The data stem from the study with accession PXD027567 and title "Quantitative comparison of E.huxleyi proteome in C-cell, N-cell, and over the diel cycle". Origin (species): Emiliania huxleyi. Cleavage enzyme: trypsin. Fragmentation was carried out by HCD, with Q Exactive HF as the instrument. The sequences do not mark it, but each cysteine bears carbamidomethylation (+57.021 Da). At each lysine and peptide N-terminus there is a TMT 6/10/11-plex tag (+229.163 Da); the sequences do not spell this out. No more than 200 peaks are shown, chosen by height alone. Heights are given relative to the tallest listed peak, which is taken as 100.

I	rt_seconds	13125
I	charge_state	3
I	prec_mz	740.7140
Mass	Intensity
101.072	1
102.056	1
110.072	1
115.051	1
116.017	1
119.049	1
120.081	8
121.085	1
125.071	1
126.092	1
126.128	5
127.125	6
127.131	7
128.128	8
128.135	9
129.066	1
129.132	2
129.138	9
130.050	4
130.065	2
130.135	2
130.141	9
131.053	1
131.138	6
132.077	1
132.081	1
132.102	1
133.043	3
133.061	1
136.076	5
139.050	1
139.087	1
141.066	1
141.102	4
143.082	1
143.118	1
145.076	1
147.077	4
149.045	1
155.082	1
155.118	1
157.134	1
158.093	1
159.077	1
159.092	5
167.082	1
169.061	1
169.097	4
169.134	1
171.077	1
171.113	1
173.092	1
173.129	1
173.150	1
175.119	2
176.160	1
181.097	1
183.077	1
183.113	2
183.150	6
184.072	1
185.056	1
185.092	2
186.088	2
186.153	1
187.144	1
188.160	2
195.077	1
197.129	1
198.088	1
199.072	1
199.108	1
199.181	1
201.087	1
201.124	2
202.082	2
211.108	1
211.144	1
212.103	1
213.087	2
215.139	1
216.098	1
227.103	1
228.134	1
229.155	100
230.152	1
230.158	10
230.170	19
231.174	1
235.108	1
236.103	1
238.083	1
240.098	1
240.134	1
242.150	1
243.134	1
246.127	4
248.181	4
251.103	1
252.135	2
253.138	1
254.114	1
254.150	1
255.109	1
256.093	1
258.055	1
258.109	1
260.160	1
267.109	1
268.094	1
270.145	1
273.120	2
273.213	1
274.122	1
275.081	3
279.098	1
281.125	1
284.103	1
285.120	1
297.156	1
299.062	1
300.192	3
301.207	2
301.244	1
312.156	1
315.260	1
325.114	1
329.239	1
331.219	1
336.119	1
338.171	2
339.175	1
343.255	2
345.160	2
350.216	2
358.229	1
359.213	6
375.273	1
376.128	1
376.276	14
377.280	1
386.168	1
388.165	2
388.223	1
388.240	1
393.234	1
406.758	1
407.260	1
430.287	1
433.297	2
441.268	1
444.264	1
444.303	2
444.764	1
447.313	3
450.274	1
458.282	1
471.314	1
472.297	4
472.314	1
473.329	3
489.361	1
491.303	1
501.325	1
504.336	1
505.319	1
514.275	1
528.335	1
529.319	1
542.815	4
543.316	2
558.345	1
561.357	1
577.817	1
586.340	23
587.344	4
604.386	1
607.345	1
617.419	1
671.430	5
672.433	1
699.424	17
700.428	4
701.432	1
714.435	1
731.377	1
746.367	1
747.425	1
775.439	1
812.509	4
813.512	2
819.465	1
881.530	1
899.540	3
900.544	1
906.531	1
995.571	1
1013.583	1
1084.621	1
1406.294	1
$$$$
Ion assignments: y2 at 229.155; b3 at 586.340; intact tag at 230.170; b4 at 699.424; y2 M+1 at 230.158; reporter ion at 129.138; reporter ion at 130.141; reporter ion at 128.135; reporter ion at 128.128; reporter ion at 127.131; reporter ion at 127.125; b1 at 359.213; reporter ion at 131.138; reporter ion at 126.128; a4 at 671.430; b5 at 812.509; b4 M+1 at 700.428; internal-AP at 169.097; b3 M+1 at 587.344; b2 at 472.297; internal-AP-CO at 141.102; internal-CL-CO at 246.127; imm. C(cam) at 133.043; internal-NC at 275.081; y3 at 300.192; b6 at 899.540; b5 M+1 at 813.512; internal-SN at 202.082; reporter ion at 130.135; reporter ion at 129.132; internal-LS-H2O at 183.113; internal-CLA at 345.160; internal-SNA at 273.120; internal-NCL at 388.165; internal-LS at 201.124; internal-NA at 186.088; a2 at 444.303; intact tag M+1 at 231.174; y2-H2O at 211.144; internal-CL at 274.122; a1 at 331.219; internal-NA-CO at 158.093; internal-AS-H2O at 141.066; a3 at 558.345; internal-AS at 159.077; a4 M+1 at 672.433; y1 at 132.102; b6-H2O at 881.530; b7 at 1013.583; internal-TN at 216.098; imm. E at 102.056; b8 at 1084.621; b4 M+2 at 701.432; internal-IN at 228.134; internal-SNA-H2O at 255.109; internal-LS-CO at 173.129; b7-H2O at 995.571; internal-TN-H2O at 198.088; internal-TNC at 376.128; b6 M+1 at 900.544; internal-SN-H2O at 184.072
Best match: EINILSNASCTTNCLAPL [99%]
Mods: only the fixed ones | Monoisotopic mass: 2219.1129 Da | Explained intensity: 66% | Bonds covered: 11 of 17 | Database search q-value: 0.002 | Taxon: Emiliania huxleyi | Termini: one end was not made by the enzyme | Residues the ladder does not order: S9-L15